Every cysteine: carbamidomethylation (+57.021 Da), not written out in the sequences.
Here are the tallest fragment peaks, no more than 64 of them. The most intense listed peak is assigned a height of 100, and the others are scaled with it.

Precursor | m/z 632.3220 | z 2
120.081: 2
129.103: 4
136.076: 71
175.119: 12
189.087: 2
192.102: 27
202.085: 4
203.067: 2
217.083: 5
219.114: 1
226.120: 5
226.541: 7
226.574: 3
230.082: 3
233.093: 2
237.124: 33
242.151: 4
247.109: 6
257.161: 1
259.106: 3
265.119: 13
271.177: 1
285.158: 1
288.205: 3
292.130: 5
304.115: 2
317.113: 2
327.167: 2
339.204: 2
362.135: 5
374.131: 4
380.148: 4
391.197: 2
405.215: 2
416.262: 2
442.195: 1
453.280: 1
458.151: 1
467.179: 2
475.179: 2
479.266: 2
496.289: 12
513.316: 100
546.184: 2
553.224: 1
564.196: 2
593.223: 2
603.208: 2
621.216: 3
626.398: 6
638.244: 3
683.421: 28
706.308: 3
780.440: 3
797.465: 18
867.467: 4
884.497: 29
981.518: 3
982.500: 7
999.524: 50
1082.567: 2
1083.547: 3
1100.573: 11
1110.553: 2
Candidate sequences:
#1 YTDSNGIPQLR | near certain, 99%
Molecular formula: C54H86N16O19 | Theoretical neutral mass: 1262.6255 Da | Error: +3.1 ppm | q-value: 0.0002 | Source protein: Aspartate/tyrosine/aromatic aminotransferase (Ferpe_1083, H9UCE5) | Residues: 60-70 | Organism: Fervidobacterium pennivorans | Measured neutral mass: 1262.629 Da
Peak assignments: 513.316 is y4, 136.076 is imm(Y), 999.524 is y9, 237.124 is a2, 884.497 is y8, 683.421 is y6, 797.465 is y7, 265.119 is b2, 496.289 is y4-NH3, 175.119 is y1, 1100.573 is y10, 982.500 is y9-NH3, 247.109 is b2-H2O, 626.398 is y5, 362.135 is b3-H2O, 226.120 is int PQ, 217.083 is int TD, 380.148 is b3, 374.131 is int DSNG, 867.467 is y8-NH3, 242.151 is int QL, 288.205 is y2, 259.106 is int SNG, 1083.547 is y10-NH3, 981.518 is y9-H2O, 621.216 is b6-NH3, 638.244 is b6, 780.440 is y7-NH3, 203.067 is int DS, 1082.567 is y10-H2O, 416.262 is y3, 564.196 is b5-NH3, 317.113 is int DSN, 339.204 is int IPQ, 304.115 is int TDS, 189.087 is int TD-CO, 467.179 is b4, 271.177 is y2-NH3, 285.158 is int NGI

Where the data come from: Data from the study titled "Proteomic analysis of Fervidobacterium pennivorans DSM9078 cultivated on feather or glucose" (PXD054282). The sample comes from Fervidobacterium pennivorans DSM 9078. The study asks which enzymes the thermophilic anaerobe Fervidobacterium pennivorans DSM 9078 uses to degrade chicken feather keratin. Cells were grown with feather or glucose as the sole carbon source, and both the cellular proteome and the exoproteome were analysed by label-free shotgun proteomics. Conditions of this sample: strain: DSM 9078; genome: CP003260. Proteins were proteolysed with trypsin. Tandem mass spectra were obtained on Orbitrap Exploris 480.